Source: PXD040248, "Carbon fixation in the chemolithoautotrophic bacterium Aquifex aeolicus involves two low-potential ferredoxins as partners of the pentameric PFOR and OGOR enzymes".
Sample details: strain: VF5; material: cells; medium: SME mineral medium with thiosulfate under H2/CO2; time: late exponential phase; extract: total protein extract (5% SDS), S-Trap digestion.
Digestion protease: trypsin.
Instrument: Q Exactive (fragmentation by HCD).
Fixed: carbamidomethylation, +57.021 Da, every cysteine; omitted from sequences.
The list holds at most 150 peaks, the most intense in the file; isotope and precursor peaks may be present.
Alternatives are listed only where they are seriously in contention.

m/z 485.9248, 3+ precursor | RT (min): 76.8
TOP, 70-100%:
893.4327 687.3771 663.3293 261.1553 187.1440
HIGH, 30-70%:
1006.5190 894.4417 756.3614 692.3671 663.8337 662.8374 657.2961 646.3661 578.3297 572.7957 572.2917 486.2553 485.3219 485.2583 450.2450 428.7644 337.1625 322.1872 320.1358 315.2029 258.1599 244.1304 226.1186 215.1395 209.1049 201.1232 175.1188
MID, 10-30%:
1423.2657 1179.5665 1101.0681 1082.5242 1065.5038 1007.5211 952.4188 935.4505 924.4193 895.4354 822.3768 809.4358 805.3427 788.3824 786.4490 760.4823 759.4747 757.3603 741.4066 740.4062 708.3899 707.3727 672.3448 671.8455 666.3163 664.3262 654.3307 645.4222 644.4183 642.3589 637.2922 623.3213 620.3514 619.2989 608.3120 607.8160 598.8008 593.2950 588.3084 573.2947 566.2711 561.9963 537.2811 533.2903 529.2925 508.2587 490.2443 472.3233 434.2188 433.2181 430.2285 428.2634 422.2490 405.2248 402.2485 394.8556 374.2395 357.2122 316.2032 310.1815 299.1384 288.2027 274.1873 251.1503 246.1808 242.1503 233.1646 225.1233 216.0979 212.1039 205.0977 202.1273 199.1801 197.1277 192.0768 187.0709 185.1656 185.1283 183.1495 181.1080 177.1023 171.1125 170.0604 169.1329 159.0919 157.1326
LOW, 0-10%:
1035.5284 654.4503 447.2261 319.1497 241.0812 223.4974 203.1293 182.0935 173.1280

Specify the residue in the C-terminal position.
It is lysine (K).

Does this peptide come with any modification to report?
No modification to report.

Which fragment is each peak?
261.1553: y2; 374.2395: y3; 578.3297: y5; 707.3727: y6; 893.4327: y8; 447.2261: y8++; 1006.5190: y9; 572.2917: y10++; 607.8160: y11++; 671.8455: y12++; 242.1503: b2; 450.2450: b4; 620.3514: b6; 935.4505: b9; 1082.5242: b10; 244.1304: y2-NH3; 357.2122: y3-NH3; 598.8008: y11-H2O++; 662.8374: y12-H2O++; 663.3293: y12-NH3++; 225.1233: b2-NH3; 433.2181: b4-NH3; 1065.5038: b10-NH3; 422.2490: a4; 322.1872: internal AHL; 337.1625: internal QAH; 572.7957: y10++ 13C; 573.2947: y10++ 13C2; 608.3120: y11++ 13C; 663.8337: y12-NH3++ 13C; 672.3448: y12++ 13C; 894.4417: y8 13C; 1007.5211: y9 13C

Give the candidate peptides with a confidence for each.
IQAHLGEEGFLNK
Confidence: 99%

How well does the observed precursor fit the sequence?
The m/z should be 485.9245 in theory, so the error is +0.5 ppm.

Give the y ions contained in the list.
y2, y3, y5, y6, y8, y9, y10, y11 and y12.